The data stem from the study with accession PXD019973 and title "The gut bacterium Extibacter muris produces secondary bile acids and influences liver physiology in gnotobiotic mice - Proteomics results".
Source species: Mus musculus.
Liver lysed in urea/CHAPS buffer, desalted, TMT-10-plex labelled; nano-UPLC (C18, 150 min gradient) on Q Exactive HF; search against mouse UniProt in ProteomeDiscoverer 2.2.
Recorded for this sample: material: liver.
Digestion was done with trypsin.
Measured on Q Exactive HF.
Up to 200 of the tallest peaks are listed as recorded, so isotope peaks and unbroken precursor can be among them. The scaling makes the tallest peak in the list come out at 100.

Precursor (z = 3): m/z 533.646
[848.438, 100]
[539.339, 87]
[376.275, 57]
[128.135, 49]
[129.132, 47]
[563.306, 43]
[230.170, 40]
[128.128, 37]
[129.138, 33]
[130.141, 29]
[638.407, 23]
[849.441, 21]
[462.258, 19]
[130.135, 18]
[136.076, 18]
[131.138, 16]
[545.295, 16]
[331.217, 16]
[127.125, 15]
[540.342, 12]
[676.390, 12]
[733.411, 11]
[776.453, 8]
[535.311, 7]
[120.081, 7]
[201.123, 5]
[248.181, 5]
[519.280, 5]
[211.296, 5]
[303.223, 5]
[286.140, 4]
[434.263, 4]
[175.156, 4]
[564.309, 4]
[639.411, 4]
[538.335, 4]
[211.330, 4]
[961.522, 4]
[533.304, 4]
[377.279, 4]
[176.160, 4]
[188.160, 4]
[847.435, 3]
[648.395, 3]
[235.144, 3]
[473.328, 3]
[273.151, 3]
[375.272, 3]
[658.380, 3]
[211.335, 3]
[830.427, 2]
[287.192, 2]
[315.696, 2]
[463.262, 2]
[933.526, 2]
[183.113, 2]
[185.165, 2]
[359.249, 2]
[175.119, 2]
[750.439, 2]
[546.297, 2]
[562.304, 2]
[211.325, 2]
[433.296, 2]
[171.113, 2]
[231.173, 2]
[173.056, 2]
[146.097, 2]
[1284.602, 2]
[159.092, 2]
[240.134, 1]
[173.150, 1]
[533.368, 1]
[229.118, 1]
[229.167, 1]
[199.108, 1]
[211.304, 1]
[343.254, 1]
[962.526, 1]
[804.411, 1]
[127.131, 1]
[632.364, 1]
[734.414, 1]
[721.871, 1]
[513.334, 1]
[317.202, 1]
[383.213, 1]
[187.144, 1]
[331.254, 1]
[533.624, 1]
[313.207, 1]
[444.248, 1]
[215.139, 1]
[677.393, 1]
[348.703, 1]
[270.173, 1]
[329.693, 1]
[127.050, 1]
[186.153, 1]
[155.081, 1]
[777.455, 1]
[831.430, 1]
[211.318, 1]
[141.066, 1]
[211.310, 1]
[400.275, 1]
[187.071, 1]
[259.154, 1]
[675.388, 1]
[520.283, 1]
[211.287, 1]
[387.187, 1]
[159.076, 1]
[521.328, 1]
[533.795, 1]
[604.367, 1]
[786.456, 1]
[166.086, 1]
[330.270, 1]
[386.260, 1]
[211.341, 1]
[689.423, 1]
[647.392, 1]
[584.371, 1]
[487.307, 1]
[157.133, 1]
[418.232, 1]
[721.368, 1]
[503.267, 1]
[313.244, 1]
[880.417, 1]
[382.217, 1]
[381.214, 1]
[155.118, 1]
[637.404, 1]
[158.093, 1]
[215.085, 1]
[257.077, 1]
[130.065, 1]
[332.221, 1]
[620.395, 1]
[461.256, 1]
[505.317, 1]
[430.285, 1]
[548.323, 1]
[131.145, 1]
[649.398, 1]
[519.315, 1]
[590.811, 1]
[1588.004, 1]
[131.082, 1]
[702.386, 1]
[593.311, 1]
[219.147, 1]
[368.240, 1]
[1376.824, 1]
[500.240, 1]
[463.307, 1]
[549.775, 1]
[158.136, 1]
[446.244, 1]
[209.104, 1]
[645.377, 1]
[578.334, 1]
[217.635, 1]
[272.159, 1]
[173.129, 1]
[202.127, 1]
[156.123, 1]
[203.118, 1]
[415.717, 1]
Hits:
1. (tmt)-TMTLGDIVYK(tmt): confident, 99%
Mods: a TMT 6/10/11-plex tag on the N-terminus and a TMT 6/10/11-plex tag on K10
Elemental formula: C67[13C]8H125N13[15N]2O20S
Intensity explained: 84%
Bonds covered: 9 of 9
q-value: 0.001
Termini: one end was not made by the enzyme
Residues the ladder does not order: none
Peak labels:
| m/z | ion |
|---|---|
| 848.44 | b_6+ |
| 539.34 | y_2+ |
| 376.28 | y_1+ |
| 128.14 | tag reporter |
| 129.13 | tag reporter |
| 563.31 | b_3+ |
| 230.17 | cleaved tag |
| 128.13 | tag reporter |
| 129.14 | tag reporter |
| 130.14 | tag reporter |
| 638.41 | y_3+ |
| 849.44 | b_6+ 13C |
| 462.26 | b_2+ |
| 130.14 | tag reporter |
| 136.08 | imm. Y |
| 131.14 | tag reporter |
| 545.30 | b_3-H2O+ |
| 331.22 | b_1+ |
| 127.13 | tag reporter |
| 540.34 | y_2+ 13C |
| 676.39 | b_4+ |
| 733.41 | b_5+ |
| 535.31 | a_3+ |
| 201.12 | int(DI-CO) |
| 303.22 | a_1+ |
| 286.14 | int(LGD) |
| 434.26 | a_2+ |
| 564.31 | b_3+ 13C |
| 639.41 | y_3+ 13C |
| 961.52 | b_7+ |
| 377.28 | y_1+ 13C |
| 648.40 | a_4+ |
| 658.38 | b_4-H2O+ |
| 830.43 | b_6-H2O+ |
| 463.26 | b_2+ 13C |
| 933.53 | a_7+ |
| 359.25 | y_1-NH3+ |
| 546.30 | b_3-H2O+ 13C |
| 171.11 | int(LG) |
| 231.17 | cleaved tag 13C |
| 173.06 | int(GD) |
| 229.12 | int(DI) |
| 962.53 | b_7+ 13C |
| 127.13 | tag reporter |
| 734.41 | b_5+ 13C |
| 187.14 | int(TL-CO) |
| 444.25 | b_2-H2O+ |
| 215.14 | int(TL) |
| 677.39 | b_4+ 13C |
| 270.17 | y_2++ |
| 831.43 | b_6-H2O+ 13C |
| 387.19 | int(TLGD) |
| 521.33 | y_2-H2O+ |
| 332.22 | b_1+ 13C |
| 620.40 | y_3-H2O+ |
| 131.15 | tag reporter |
| 649.40 | a_4+ 13C |
| 272.16 | int(TLG) |
| 202.13 | int(DI-CO) 13C |